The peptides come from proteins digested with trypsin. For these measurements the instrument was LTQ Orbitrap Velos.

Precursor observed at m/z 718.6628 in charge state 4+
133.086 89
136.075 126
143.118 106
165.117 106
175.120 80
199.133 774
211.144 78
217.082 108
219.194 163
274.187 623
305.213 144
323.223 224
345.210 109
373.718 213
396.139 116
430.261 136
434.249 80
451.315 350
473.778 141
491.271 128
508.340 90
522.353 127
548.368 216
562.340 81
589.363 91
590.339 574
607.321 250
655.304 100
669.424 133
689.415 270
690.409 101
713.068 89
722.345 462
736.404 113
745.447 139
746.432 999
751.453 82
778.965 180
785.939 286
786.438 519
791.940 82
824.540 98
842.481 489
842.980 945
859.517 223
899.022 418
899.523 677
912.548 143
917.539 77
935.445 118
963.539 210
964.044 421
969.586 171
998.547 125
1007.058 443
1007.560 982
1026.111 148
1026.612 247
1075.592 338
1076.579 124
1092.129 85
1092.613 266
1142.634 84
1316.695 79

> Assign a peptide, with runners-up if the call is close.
{"[+304.2054]-Q[+0.9840]GVVGISEIIVRPGLINVDFADVR": 0.99}

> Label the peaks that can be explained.
b5 (746.432), y18 2+ M+1 (1007.560), y15 2+ M+1 (842.980), y16 2+ M+1 (899.523), y2 (274.187), b3 (590.339), y14 2+ M+1 (786.438), y15 2+ (842.481), y6 (722.345), y18 2+ (1007.058), y17 2+ M+1 (964.044), y16 2+ (899.022), b8 (1075.592), y14 2+ (785.939), b4 (689.415), y5 (607.321), b17 2+ M+1 (1026.612), b6 (859.517), y17 2+ (963.539), b12 2+ (778.965), b17 2+ (1026.111), cleaved tag (305.213), b15 2+ (912.548), b2 (491.271), y18-NH3 2+ (998.547), y8 (935.445), y13 2+ (736.404), internal SE (217.082), b1 (434.249), y1 (175.120)

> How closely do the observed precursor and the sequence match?
Calc. m/z 718.6616, error +1.7 ppm.

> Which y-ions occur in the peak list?
y1, y2, y5, y6, y8, y13, y14, y15, y16, y17 and y18.